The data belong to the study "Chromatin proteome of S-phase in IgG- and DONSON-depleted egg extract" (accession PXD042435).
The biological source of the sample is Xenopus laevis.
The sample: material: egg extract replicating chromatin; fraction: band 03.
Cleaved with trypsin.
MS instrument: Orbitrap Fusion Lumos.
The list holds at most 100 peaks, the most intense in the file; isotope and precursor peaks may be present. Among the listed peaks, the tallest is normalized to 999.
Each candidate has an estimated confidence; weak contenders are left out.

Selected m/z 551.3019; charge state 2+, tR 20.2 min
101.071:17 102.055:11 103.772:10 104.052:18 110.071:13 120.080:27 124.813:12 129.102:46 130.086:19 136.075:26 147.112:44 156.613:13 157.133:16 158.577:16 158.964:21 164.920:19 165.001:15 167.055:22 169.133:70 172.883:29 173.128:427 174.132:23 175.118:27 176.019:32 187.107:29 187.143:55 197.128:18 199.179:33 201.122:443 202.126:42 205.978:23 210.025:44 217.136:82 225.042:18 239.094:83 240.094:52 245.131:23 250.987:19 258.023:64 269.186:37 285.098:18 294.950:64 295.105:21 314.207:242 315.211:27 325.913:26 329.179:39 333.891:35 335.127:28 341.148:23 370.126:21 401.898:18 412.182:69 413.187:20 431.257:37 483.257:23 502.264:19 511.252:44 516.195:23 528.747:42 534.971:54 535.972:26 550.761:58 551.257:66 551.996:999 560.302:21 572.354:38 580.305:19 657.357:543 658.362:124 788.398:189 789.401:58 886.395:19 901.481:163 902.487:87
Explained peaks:
y1: 147.112
y4: 431.257
y5: 560.302
y6: 657.357
y6++: 329.179
y7: 788.398
y8: 901.481
b2: 201.122
b3: 314.207
y1-H2O: 129.102
y1-NH3: 130.086
a2: 173.128
int. LM-CO: 217.136
int. LM: 245.131
int. PENA: 412.182
int. PENAV: 511.252
immonium E: 102.055
immonium M: 104.052
a2 isotope: 174.132
b2 isotope: 202.126
b3 isotope: 315.211
int. PENA isotope: 413.187
y6 isotope: 658.362
y7 isotope: 789.401
y8 isotope: 902.487
Proposed peptide: SLLMPENAVK [high]
Modifications: none
Matched intensity: 53%
Cleavages seen: 6 of 9
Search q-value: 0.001
Source protein: Replication timing regulatory factor 1 S homeolog (rif1.S, I6N3H5)
Residues the ladder does not order: S1-L2, N7-V9